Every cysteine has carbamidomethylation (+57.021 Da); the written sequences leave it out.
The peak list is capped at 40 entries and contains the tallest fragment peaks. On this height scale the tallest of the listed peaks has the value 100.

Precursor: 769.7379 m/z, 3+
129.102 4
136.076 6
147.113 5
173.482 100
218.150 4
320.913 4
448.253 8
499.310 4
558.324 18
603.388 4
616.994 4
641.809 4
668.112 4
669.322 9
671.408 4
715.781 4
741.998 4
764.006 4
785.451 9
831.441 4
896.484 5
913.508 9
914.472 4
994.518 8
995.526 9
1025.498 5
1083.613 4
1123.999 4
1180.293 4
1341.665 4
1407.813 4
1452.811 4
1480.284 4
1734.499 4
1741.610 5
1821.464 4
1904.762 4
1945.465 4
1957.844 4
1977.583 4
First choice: KM(ox)TVQNLTYEGLQNLGPSVAK [90%]
Modified residues: oxidation on M2
Elemental formula: C100H167N27O33S
Mass error: -0.9 ppm
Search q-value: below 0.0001
Protein's organism: Chlamydomonas reinhardtii
Order taken from the database: K1-L7, T8-E10, G11-L12, G16-V19
Matched peaks: y1-H2O 129.102, imm Y 136.076, y1 147.113, y2 218.150, y9-H2O++ 448.253, y6 558.324, y7 671.408, y8 785.451, b7 831.441, y9-NH3 896.484, y9 913.508, b8-H2O 914.472, y11 1083.613

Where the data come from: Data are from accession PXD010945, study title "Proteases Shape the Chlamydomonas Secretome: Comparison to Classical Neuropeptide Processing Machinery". Sample: Chlamydomonas reinhardtii. The sample: material: soluble secretome of mating gametes; extract: SDS-PAGE gel slice, tryptic digest. Proteins were proteolysed with trypsin. MS/MS on Orbitrap Fusion, fragmentation by HCD.